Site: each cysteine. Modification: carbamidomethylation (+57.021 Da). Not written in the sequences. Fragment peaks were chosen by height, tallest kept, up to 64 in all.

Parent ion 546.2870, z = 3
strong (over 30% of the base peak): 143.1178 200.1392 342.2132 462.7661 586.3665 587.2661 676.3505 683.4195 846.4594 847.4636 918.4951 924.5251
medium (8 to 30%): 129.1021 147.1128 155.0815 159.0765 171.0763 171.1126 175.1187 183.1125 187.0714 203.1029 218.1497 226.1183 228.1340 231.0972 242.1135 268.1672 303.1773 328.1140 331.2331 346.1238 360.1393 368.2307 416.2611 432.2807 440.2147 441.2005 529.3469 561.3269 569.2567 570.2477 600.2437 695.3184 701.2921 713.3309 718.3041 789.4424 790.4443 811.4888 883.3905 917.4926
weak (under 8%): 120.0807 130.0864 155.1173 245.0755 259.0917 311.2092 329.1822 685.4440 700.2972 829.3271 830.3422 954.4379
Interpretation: GEMGPAGIP[Oxidation]GAPGLLGAR
Conf.: 99%
Mods: oxidation on P9
Error: -0.7 ppm
Intensity explained: 37%
Bonds covered: 10 of 17
Source protein: Collagen alpha-1(III) chain (Col3a1, P13941)
Residues: 395-412
Precursor neutral mass: 1635.839 Da
Order taken from the database: G1-E2, M3-G7, P9-G10, G16-A17
Ion assignments: y7 683.4195, y7²⁺ 342.2132, y10 924.5251, y6 586.3665, y10²⁺ 462.7661, internal-P[Oxidation]GA 242.1135, y4 416.2611, y3 303.1773, b2 187.0714, b8 713.3309, internal-GPA 226.1183, a2 159.0765, b8-H2O 695.3184, b7 600.2437, y5 529.3469, y1 175.1187, internal-PGL 268.1672, b10 883.3905, b11 954.4379
Probably mixed in: NLTEEMAGLDETIAK (3+), giving y1 147.1128, y2 218.1497, b2 228.1340, b3 329.1822, y3 331.2331, y4 432.2807, y5 561.3269, b5 587.2661, y6 676.3505, b6 718.3041, y8 846.4594, y9 917.4926

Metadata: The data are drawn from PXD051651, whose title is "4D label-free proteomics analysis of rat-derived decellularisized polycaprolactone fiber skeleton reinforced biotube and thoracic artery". Sample organism: Rattus norvegicus. Conditions of this sample: material: decellularized polycaprolactone fiber reinforced biotube. Proteolysis was carried out with trypsin. The fragmentation method was HCD, and the measurements were made on Orbitrap Fusion.